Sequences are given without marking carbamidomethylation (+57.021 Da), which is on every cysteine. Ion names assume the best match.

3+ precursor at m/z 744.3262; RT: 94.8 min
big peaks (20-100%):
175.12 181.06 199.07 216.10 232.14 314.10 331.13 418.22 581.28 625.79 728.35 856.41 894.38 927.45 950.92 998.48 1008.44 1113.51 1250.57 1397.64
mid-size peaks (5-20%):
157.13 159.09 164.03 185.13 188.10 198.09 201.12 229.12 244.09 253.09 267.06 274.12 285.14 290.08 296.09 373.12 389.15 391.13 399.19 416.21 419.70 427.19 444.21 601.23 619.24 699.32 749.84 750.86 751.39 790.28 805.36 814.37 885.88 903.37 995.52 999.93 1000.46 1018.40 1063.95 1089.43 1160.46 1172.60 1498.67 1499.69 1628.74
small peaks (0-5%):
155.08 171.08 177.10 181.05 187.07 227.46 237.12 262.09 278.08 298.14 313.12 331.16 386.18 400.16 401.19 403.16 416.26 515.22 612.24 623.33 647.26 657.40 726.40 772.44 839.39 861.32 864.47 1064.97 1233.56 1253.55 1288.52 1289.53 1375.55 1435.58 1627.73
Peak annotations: 175.12 (y1), 232.14 (y2), 418.22 (y3), 581.28 (y4), 728.35 (y5), 856.41 (y6), 927.45 (y7), 998.48 (y8), 1113.51 (y9), 1250.57 (y10), 625.79 (y10(2+)), 1397.64 (y11), 699.32 (y11(2+)), 749.84 (y12(2+)), 1627.73 (y13), 814.37 (y13(2+)), 894.38 (y14(2+)), 950.92 (y15(2+)), 1008.44 (y16(2+)), 216.10 (b2), 331.13 (b3), 444.21 (b4), 1375.55 (b12), 401.19 (y3-NH3), 839.39 (y6-NH3), 805.36 (y13-H2O(2+)), 885.88 (y14-NH3(2+)), 999.93 (y16-NH3(2+)), 1063.95 (y17-NH3(2+)), 198.09 (b2-H2O), 199.07 (b2-NH3), 313.12 (b3-H2O), 314.10 (b3-NH3), 427.19 (b4-NH3), 188.10 (a2), 416.21 (a4), 187.07 (internal DA), 201.12 (internal DL-CO), 229.12 (internal DL), 244.09 (internal QD), 253.09 (internal HD), 262.09 (internal CE-CO), 274.12 (internal LC), 285.14 (internal FH), 290.08 (internal CE), 373.12 (internal CET-H2O), 386.18 (internal TFH), 389.15 (internal DLC), 391.13 (internal CET), 400.16 (internal FHD), 403.16 (internal LCE), 515.22 (internal ETFH), 159.09 (imm(W)), 1628.74 (y13 13C)
Sequence: SQDLCETFHDAAQFYWGR (prob. 0.99)
Modifications: only the fixed ones; Calculated monoisotopic mass: 2229.9538 Da; Share of listed intensity explained: 77%; Bonds covered: 16 of 17; Protein: Acylneuraminate cytidylyltransferase (Pden_0087, A1AY60)

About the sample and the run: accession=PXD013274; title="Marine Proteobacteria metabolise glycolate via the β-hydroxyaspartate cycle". The sample comes from Paracoccus denitrificans PD1222. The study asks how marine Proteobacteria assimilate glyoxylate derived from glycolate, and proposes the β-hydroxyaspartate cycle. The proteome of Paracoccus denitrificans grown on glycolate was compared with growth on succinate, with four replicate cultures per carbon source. Recorded for this sample: strain: PD1222; material: cells; time: mid-exponential phase; extract: SDS lysate, tryptic peptides (SP3). Digestion enzyme: trypsin. The measurements were made on Q Exactive.